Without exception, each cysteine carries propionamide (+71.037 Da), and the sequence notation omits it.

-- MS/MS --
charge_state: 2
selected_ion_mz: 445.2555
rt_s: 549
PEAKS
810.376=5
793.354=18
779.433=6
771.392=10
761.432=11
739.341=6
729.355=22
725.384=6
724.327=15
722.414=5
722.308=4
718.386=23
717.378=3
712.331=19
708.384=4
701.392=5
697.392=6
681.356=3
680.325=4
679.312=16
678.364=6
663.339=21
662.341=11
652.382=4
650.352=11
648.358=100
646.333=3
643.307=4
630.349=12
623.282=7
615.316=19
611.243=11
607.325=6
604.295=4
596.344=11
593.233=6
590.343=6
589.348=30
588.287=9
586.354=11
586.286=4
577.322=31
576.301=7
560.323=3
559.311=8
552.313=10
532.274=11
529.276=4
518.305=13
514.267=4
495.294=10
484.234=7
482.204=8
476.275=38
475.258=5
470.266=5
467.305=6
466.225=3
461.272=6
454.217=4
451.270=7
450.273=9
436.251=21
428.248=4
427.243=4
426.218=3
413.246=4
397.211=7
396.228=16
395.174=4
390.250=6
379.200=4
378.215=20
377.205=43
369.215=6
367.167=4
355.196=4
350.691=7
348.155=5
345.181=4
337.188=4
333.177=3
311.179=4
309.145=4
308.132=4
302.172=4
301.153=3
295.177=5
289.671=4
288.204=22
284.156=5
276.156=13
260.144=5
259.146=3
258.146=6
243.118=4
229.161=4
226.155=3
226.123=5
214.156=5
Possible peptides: {"QIATVTEK": "99%"}
Mods: none
Formula: C38H68N10O14
Mass error: +5.4 ppm
Share of listed intensity explained: 35%
Bonds covered: 5 of 7
Source protein: Proteasome subunit beta type-4 (PSMB4, P28070)
What each peak is: 214.156: a2, 258.146: y2-18, 276.156: y2, 295.177: b3-18, 302.172: TVT internal, 377.205: y3, 396.228: b4-18, 397.211: b4-17, 436.251: precursor-18^2+, 476.275: y4, 495.294: b5-18, 559.311: y5-18, 577.322: y5, 596.344: b6-18, 630.349: y6-18, 648.358: y6, 725.384: b7-18

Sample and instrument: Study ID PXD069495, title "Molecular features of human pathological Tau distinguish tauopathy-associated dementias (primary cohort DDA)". Origin (species): Homo sapiens. Sample details: material: cerebral cortex; clinical group: Alzheimer disease; extract: sarkosyl-insoluble fraction. Protein cleavage by trypsin. The measurements were made on timsTOF Pro.